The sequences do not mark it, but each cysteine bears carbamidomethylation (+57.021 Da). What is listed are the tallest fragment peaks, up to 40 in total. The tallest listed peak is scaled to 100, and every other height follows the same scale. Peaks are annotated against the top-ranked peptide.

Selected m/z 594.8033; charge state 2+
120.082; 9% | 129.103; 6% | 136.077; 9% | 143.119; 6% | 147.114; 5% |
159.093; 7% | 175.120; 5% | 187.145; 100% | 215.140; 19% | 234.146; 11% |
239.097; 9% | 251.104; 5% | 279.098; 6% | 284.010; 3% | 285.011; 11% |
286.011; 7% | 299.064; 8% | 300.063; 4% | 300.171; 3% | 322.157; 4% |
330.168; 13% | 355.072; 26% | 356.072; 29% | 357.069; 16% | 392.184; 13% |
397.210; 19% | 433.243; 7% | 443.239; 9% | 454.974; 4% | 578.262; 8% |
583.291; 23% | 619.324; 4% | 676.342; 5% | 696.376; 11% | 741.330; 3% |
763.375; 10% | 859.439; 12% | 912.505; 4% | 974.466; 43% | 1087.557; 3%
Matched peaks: [(147.114, "y1 +K"), (234.146, "y2 +S"), (397.210, "y3 +Y"), (583.291, "y4 +W"), (696.376, "y5 +I"), (859.439, "y6 +Y"), (974.466, "y7 +D"), (1087.557, "y8 +L"), (215.140, "b2 +TL"), (330.168, "b3 +D"), (129.103, "y1-H2O"), (187.145, "a2"), (251.104, "internal-YS"), (279.098, "internal-DY"), (300.171, "internal-IW"), (392.184, "internal-LDY"), (578.262, "internal-DYIW"), (136.077, "Y immonium"), (159.093, "W immonium")]
Top candidate: TLDYIWYSK
Certainty: 99%
Close rivals: none
Mods: none; Formula: C58H81N11O16; Error: +4.9 ppm; Share of listed intensity explained: 63%; Bond coverage: 8 of 8; Source protein: Nocturnin (NOCT, Q9UK39); Position in protein: 375-383; Measured neutral mass: 1187.592 Da; Order not fixed by the main ion series: none

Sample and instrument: The sample derives from Homo sapiens. Fragmented by HCD.